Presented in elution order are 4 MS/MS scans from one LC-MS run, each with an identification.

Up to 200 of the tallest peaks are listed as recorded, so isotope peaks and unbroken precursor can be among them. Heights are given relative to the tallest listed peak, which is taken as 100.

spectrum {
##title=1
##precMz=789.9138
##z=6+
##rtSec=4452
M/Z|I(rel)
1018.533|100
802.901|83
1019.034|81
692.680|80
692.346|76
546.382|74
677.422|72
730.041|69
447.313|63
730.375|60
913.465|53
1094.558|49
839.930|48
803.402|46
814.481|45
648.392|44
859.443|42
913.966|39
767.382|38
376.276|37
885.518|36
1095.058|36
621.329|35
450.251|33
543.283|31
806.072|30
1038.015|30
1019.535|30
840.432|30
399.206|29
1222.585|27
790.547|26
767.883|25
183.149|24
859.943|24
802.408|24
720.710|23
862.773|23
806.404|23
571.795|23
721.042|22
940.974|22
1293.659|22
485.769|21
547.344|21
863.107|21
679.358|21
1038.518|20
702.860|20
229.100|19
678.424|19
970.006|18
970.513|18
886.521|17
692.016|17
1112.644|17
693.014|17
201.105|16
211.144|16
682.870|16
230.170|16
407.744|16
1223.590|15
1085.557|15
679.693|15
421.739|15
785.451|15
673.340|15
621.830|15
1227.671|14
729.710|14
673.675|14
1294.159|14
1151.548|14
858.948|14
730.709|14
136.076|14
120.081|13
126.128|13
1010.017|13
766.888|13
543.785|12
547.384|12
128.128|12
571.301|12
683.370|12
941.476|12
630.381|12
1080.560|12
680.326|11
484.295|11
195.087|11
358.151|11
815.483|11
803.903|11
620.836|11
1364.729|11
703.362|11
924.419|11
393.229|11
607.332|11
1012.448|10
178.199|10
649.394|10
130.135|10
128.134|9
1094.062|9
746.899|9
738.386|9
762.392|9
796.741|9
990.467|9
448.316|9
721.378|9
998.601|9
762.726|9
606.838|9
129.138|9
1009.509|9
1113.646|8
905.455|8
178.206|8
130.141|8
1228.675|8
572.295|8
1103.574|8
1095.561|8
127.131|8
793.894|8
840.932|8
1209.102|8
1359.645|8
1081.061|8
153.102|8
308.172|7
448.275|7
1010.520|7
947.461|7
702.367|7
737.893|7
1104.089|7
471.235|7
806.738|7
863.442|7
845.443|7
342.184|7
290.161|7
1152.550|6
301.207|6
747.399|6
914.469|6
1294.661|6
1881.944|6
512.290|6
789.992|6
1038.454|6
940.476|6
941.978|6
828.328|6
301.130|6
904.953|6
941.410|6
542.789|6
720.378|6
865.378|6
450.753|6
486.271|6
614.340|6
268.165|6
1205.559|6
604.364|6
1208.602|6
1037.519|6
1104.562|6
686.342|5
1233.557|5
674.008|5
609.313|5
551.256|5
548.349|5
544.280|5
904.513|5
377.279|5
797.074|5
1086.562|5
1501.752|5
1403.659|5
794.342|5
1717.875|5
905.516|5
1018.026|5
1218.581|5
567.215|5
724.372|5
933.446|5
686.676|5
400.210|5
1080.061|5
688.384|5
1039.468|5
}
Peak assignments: 376.28 is y1 +K(tmt); 447.31 is y2 +A; 546.38 is y3 +V; 677.42 is y4 +M; 814.48 is y5 +H; 407.74 is y5^2; 885.52 is y6 +A; 998.60 is y7 +I; 1112.64 is y8 +N; 1227.67 is y9 +D; 614.34 is y9^2; 1364.73 is y10 +H; 682.87 is y10^2; 746.90 is y11^2 +Q; 839.93 is y13^2 +GE; 913.47 is y14^2 +F; 609.31 is y14^3; 970.01 is y15^2 +L; 1018.53 is y16^2 +P; 679.36 is y16^3; 301.21 is b1 +(tmt)-A; 448.28 is b2 +F; 547.34 is b3 +V; 648.39 is b4 +T; 785.45 is b5 +H; 393.23 is b5^2; 421.74 is b6^2 +G; 450.25 is b7^2 +G; 485.77 is b8^2 +A; 1085.56 is b9 +N(deam); 543.28 is b9^2; 571.80 is b10^2 +G; 621.33 is b11^2 +V; 702.86 is b12^2 +Y; 767.38 is b13^2 +E; 802.90 is b14^2 +A; 1717.88 is b15 +I; 859.44 is b15^2; 940.97 is b16^2 +Y; 1009.51 is b17^2 +H; 673.34 is b17^3; 1038.02 is b18^2 +G; 692.35 is b18^3; 1094.56 is b19^2 +I; 730.04 is b19^3; 762.39 is b20^3 +P; 1208.60 is b21^2 +M; 806.07 is b21^3; 1293.66 is b23^2 +IG; 862.77 is b23^3; 737.89 is y11-H2O^2; 738.39 is y11-NH3^2; 802.41 is y12-H2O^2; 904.95 is y14-NH3^2; 1010.02 is y16-NH3^2; 630.38 is b4-H2O; 793.89 is b14-H2O^2; 183.15 is int(IP-CO); 195.09 is int(HG); 201.11 is int(PM-CO); 211.14 is int(IP); 229.10 is int(PM); 268.17 is int(GIP); 301.13 is int(YH); 308.17 is int(HGI); 342.18 is int(IPM); 358.15 is int(YHG); 399.21 is int(GIPM); 471.24 is int(IYHG); 512.29 is int(PMIGI); 544.28 is int(PLFGE); 120.08 is F immonium; 136.08 is Y immonium; 230.17 is tag ion; 126.13 is reporter; 127.13 is reporter; 128.13 is reporter; 128.13 is reporter; 129.14 is reporter; 130.14 is reporter; 130.14 is reporter; 377.28 is y1 iso1; 400.21 is int(GIPM) iso1; 448.32 is y2 iso1; 450.75 is b7^2 iso1; 486.27 is b8^2 iso1; 543.79 is b9^2 iso1; 547.38 is y3 iso1; 548.35 is b3 iso1; 572.30 is b10^2 iso1; 621.83 is b11^2 iso1; 649.39 is b4 iso1; 673.68 is b17^3 iso1; 674.01 is b17^3 iso2; 678.42 is y4 iso1; 679.69 is y16^3 iso1; 683.37 is y10^2 iso1; 692.68 is b18^3 iso1; 693.01 is b18^3 iso2; 703.36 is b12^2 iso1; 730.38 is b19^3 iso1; 730.71 is b19^3 iso2; 747.40 is y11^2 iso1; 762.73 is b20^3 iso1; 767.88 is b13^2 iso1; 803.40 is b14^2 iso1; 803.90 is b14^2 iso2; 806.40 is b21^3 iso1; 806.74 is b21^3 iso2; 815.48 is y5 iso1; 840.43 is y13^2 iso1; 840.93 is y13^2 iso2; 859.94 is b15^2 iso1; 863.11 is b23^3 iso1; 863.44 is b23^3 iso2; 886.52 is y6 iso1; 905.46 is y14-NH3^2 iso1; 913.97 is y14^2 iso1; 914.47 is y14^2 iso2; 941.48 is b16^2 iso1; 941.98 is b16^2 iso2; 970.51 is y15^2 iso1; 1010.52 is y16-NH3^2 iso1; 1019.03 is y16^2 iso1; 1019.54 is y16^2 iso2; 1038.52 is b18^2 iso1; 1086.56 is b9 iso1; 1095.06 is b19^2 iso1; 1095.56 is b19^2 iso2; 1113.65 is y8 iso1; 1209.10 is b21^2 iso1; 1228.68 is y9 iso1; 1294.16 is b23^2 iso1; 1294.66 is b23^2 iso2
Candidates, best first:
- (tmt)-AFVTHGGAN(deam)GVYEAIYHGIPMIGIPLFGEQHDNIAHMVAK(tmt): 99%

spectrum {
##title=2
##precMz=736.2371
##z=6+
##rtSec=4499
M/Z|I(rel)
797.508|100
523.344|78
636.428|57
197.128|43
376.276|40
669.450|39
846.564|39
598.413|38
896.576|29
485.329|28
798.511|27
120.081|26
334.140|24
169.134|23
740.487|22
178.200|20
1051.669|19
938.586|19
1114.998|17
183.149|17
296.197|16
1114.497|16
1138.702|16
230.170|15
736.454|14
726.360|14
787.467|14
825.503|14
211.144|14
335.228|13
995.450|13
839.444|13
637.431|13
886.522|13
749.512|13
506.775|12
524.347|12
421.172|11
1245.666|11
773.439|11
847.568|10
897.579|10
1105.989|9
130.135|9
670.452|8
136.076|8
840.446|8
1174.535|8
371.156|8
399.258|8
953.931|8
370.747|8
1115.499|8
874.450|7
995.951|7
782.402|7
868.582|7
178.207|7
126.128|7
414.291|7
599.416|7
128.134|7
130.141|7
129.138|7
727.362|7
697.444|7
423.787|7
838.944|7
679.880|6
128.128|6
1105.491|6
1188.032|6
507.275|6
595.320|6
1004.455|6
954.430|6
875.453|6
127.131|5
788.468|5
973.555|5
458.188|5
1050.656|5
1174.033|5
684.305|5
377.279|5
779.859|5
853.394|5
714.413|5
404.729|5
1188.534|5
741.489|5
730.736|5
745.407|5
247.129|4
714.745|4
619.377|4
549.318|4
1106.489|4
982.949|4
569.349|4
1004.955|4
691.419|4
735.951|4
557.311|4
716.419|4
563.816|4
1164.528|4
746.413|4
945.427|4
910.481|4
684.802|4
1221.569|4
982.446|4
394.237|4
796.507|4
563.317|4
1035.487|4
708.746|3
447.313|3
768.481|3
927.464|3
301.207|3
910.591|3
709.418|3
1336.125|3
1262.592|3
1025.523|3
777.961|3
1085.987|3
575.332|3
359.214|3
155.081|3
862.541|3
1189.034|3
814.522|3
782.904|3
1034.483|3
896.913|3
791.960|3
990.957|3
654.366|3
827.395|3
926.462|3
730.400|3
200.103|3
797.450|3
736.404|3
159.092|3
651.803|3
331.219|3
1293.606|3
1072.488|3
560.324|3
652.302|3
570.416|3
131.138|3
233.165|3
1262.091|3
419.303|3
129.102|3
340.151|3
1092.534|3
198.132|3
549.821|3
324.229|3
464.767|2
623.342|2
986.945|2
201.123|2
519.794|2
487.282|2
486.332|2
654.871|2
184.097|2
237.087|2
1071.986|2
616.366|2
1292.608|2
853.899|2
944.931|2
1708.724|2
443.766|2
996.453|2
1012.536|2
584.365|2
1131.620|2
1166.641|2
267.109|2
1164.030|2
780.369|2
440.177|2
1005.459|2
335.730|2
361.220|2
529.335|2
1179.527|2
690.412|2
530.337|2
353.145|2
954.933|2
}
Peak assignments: 376.28 is y1 +K(tmt); 523.34 is y2 +F; 636.43 is y3 +I; 749.51 is y4 +I; 846.56 is y5 +P; 423.79 is y5^2; 1050.66 is y7 +GF; 301.21 is b1 +(tmt)-A; 414.29 is b2 +I; 485.33 is b3 +A; 598.41 is b4 +I; 669.45 is b5 +A; 740.49 is b6 +A; 797.51 is b7 +G; 896.58 is b8 +V; 570.42 is a4; 868.58 is a8; 155.08 is int(PG); 169.13 is int(VP-CO); 183.15 is int(PI-CO); 197.13 is int(VP); 200.10 is int(AAG); 201.12 is int(IS); 211.14 is int(PI); 267.11 is int(HE); 296.20 is int(VPV); 324.23 is int(PII); 371.16 is int(PGTD); 458.19 is int(PGTDS); 120.08 is F immonium; 136.08 is Y immonium; 230.17 is tag ion; 126.13 is reporter; 127.13 is reporter; 128.13 is reporter; 128.13 is reporter; 129.14 is reporter; 130.14 is reporter; 130.14 is reporter; 131.14 is reporter; 198.13 is int(VP) iso1; 377.28 is y1 iso1; 486.33 is b3 iso1; 524.35 is y2 iso1; 599.42 is b4 iso1; 637.43 is y3 iso1; 670.45 is b5 iso1; 741.49 is b6 iso1; 798.51 is b7 iso1; 847.57 is y5 iso1; 897.58 is b8 iso1
Candidates, best first:
- (tmt)-AIAIAAGVPVVPGTDSPISSLHEAHEFSNTYGFPIIFK(tmt) via the M+1 peak: 90%

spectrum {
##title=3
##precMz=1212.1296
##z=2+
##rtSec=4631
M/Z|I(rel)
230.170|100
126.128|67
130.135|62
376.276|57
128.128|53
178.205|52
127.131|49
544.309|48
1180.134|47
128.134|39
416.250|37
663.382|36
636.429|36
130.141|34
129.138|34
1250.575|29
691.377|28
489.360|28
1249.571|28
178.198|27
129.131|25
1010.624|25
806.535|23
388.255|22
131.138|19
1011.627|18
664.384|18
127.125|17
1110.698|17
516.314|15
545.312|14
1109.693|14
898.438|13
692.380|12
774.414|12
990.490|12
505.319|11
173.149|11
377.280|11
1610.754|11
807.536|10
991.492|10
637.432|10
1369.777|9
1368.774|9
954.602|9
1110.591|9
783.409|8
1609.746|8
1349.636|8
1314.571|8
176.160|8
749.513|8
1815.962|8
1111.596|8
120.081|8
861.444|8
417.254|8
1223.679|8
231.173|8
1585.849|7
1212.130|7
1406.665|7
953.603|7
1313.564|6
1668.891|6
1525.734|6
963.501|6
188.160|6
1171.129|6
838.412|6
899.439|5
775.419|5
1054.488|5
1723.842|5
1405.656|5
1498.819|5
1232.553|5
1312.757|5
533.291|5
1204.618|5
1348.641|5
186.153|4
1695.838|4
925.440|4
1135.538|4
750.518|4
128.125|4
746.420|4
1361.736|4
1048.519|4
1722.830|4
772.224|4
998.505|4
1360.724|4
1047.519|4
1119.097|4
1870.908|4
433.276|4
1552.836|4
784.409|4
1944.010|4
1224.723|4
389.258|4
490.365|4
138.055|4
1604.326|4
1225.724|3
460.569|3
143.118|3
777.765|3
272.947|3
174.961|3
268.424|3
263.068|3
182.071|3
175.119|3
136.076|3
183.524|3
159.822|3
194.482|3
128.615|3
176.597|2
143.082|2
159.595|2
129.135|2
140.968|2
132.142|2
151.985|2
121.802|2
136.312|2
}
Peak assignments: 376.28 is y1 +K(tmt); 489.36 is y2 +L; 636.43 is y3 +F; 749.51 is y4 +I; 806.54 is y5 +G; 953.60 is y6 +F; 1010.62 is y7 +G; 1109.69 is y8 +V; 1224.72 is y9 +D; 1368.77 is y11 +GS; 416.25 is b1 +(tmt)-W; 544.31 is b2 +Q; 691.38 is b3 +F; 838.41 is b4 +M(ox); 925.44 is b5 +S; 1054.49 is b6 +E; 1313.56 is b9 +GSD; 774.41 is b4-CH4SO; 861.44 is b5-CH4SO; 990.49 is b6-CH4SO; 1249.57 is b9-CH4SO; 1348.64 is b10-CH4SO; 1405.66 is b11-CH4SO; 1609.75 is b13-CH4SO; 1722.83 is b14-CH4SO; 388.26 is a1; 516.31 is a2; 663.38 is a3; 120.08 is F immonium; 230.17 is tag ion; 126.13 is reporter; 127.13 is reporter; 127.13 is reporter; 128.13 is reporter; 128.13 is reporter; 128.13 is reporter; 129.13 is reporter; 129.14 is reporter; 129.14 is reporter; 130.14 is reporter; 130.14 is reporter; 131.14 is reporter; 132.14 is reporter iso1; 231.17 is tag ion iso1; 377.28 is y1 iso1; 389.26 is a1 iso1; 417.25 is b1 iso1; 490.37 is y2 iso1; 545.31 is b2 iso1; 637.43 is y3 iso1; 664.38 is a3 iso1; 692.38 is b3 iso1; 750.52 is y4 iso1; 775.42 is b4-CH4SO iso1; 807.54 is y5 iso1; 954.60 is y6 iso1; 991.49 is b6-CH4SO iso1; 1011.63 is y7 iso1; 1110.70 is y8 iso1; 1225.72 is y9 iso1; 1250.58 is b9-CH4SO iso1; 1314.57 is b9 iso1; 1349.64 is b10-CH4SO iso1; 1369.78 is y11 iso1; 1406.67 is b11-CH4SO iso1; 1610.75 is b13-CH4SO iso1; 1723.84 is b14-CH4SO iso1
Candidates, best first:
- (tmt)-WQFM(ox)SEGSDVGFGIFLK(tmt) via the M+1 peak: 99%

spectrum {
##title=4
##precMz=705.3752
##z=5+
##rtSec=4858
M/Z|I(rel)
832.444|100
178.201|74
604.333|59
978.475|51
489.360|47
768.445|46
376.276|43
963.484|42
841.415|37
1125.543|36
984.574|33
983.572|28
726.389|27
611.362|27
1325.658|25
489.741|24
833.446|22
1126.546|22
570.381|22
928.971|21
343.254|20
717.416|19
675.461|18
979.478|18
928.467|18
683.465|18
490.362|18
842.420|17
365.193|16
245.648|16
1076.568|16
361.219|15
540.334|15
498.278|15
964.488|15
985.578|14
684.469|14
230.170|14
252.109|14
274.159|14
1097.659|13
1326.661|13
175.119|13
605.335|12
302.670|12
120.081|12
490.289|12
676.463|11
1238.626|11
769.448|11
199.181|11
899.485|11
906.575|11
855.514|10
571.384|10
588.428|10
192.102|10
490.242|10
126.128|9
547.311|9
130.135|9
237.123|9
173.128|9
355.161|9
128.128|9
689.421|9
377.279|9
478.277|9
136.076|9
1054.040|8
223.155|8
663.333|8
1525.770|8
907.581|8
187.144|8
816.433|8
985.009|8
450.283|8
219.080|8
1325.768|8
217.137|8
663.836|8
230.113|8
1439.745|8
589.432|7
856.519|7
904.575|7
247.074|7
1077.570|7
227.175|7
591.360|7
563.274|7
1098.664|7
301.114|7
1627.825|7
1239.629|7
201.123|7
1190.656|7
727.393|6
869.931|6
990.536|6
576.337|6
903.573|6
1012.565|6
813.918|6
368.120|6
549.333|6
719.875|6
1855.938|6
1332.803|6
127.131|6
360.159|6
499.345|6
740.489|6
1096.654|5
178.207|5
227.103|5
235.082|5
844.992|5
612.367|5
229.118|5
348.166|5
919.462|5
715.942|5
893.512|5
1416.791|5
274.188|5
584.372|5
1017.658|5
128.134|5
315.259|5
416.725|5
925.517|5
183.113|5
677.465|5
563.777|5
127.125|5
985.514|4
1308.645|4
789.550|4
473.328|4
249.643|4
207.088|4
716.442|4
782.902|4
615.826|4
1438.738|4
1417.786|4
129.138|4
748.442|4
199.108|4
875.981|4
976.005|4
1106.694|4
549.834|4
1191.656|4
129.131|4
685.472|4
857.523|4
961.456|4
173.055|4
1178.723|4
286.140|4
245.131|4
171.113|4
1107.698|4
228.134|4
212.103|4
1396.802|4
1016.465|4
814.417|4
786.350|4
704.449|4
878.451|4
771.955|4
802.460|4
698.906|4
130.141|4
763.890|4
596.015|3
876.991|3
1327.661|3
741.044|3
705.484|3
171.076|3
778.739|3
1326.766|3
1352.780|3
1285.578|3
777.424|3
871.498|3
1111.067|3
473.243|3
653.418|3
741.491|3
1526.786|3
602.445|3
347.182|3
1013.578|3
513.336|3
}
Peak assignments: 175.12 is y1 +R; 274.19 is y2 +V; 361.22 is y3 +S; 498.28 is y4 +H; 249.64 is y4^2; 611.36 is y5 +I; 726.39 is y6 +D; 841.42 is y7 +D; 978.48 is y8 +H; 489.74 is y8^2; 1125.54 is y9 +F; 563.27 is y9^2; 1238.63 is y10 +L; 1325.66 is y11 +S; 663.33 is y11^2; 1438.74 is y12 +L; 719.88 is y12^2; 1525.77 is y13 +S; 813.92 is y14^2 +T; 1855.94 is y16 +TQ; 928.47 is y16^2; 985.01 is y17^2 +I; 343.25 is b1 +(tmt)-L; 490.29 is b2 +M(ox); 547.31 is b3 +G; 604.33 is b4 +G; 717.42 is b5 +L; 832.44 is b6 +D; 963.48 is b7 +M; 1076.57 is b8 +L; 1416.79 is b11 +ILN; 777.42 is b12^2 +H; 961.46 is y8-NH3; 919.46 is y16-H2O^2; 976.01 is y17-H2O^2; 540.33 is b4-CH4SO; 653.42 is b5-CH4SO; 768.45 is b6-CH4SO; 899.49 is b7-CH4SO; 1012.57 is b8-CH4SO; 1352.78 is b11-CH4SO; 875.98 is b14-NH3^2; 990.54 is b16-NH3^2; 315.26 is a1; 576.34 is a4; 689.42 is a5; 171.11 is int(GL); 173.13 is int(SL-CO); 183.11 is int(SL-H2O); 199.18 is int(LI-CO); 201.12 is int(SL); 212.10 is int(TQ-H2O); 217.14 is int(ML-CO); 219.08 is int(DM-CO); 227.18 is int(LI); 228.13 is int(LN); 229.12 is int(LD); 230.11 is int(TQ); 245.13 is int(ML); 247.07 is int(DM); 252.11 is int(NH); 286.14 is int(GLD); 360.16 is int(LDM); 365.19 is int(LNH); 368.12 is int(HDD); 473.24 is int(LDML); 478.28 is int(ILNH); 120.08 is F immonium; 230.17 is tag ion; 126.13 is reporter; 127.13 is reporter; 127.13 is reporter; 128.13 is reporter; 128.13 is reporter; 129.13 is reporter; 129.14 is reporter; 130.14 is reporter; 130.14 is reporter; 490.24 is y8^2 iso1; 563.78 is y9^2 iso1; 605.34 is b4 iso1; 612.37 is y5 iso1; 663.84 is y11^2 iso1; 727.39 is y6 iso1; 769.45 is b6-CH4SO iso1; 814.42 is y14^2 iso1; 833.45 is b6 iso1; 842.42 is y7 iso1; 928.97 is y16^2 iso1; 964.49 is b7 iso1; 979.48 is y8 iso1; 985.51 is y17^2 iso1; 1077.57 is b8 iso1; 1126.55 is y9 iso1; 1239.63 is y10 iso1; 1326.66 is y11 iso1; 1327.66 is y11 iso2; 1417.79 is b11 iso1; 1439.75 is y12 iso1
Candidates, best first:
- (tmt)-LM(ox)GGLDMLILNHITQTSLSLFHDDIHSVR via the M+1 peak: 99%

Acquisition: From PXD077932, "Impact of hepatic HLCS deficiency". The sample is from Mus musculus. Conditions of this sample: run type: fraction series; material: liver; genotype: Hlcs floxed; time: 24 h fasted; tmt mix: eGFP-injected control and iCre-injected Hlcs liver knockout; fraction: 12. Enzymatic digestion was performed using trypsin. The instrument in this experiment was Orbitrap Fusion Lumos; ions were fragmented by HCD.